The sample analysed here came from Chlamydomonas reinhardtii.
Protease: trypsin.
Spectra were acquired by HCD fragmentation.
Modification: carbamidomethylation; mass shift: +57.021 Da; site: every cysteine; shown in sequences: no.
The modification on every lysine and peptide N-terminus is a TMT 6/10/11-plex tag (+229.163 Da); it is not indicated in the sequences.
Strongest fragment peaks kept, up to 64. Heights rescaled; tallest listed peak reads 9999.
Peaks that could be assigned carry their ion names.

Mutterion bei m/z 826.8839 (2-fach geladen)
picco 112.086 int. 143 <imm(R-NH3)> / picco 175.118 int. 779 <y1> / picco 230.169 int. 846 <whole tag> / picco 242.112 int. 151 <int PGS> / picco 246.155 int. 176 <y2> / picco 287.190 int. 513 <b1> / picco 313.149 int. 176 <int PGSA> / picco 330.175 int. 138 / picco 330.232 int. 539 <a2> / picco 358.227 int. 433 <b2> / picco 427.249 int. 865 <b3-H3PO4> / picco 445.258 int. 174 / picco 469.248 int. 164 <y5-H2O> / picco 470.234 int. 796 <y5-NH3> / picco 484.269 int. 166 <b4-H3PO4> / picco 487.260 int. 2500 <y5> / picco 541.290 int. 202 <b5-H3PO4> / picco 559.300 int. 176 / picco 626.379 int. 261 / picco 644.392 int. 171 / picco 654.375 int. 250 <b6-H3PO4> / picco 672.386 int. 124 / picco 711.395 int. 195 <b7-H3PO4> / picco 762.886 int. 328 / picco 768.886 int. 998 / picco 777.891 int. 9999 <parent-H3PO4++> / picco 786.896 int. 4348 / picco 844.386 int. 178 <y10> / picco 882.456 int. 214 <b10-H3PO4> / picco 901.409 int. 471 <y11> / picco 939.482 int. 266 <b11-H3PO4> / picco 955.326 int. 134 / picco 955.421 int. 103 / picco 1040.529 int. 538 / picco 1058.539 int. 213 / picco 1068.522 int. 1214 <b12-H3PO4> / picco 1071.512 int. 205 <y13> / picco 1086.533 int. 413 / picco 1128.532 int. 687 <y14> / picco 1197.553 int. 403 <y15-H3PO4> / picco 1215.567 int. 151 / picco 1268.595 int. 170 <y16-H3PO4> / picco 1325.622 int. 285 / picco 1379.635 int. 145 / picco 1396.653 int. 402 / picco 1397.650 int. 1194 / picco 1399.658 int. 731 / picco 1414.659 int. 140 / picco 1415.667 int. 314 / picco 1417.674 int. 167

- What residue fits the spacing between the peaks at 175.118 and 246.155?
  A residue mass of 71.037, that of alanine (A), matches the observed gap of 71.037.

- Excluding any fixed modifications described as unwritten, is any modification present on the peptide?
  Yes. To be listed: phosphorylation on S3.

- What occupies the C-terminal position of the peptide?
  R, that is, arginine.

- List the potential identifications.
  GAS(ph)GGLGGGGGEPGSAR
Confidence: firm, 99%
Not ruled out: none

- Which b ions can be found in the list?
  b1 and b2.

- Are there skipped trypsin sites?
  Zero missed sites.

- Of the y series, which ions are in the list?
  y1, y2, y5, y10, y11, y13 and y14.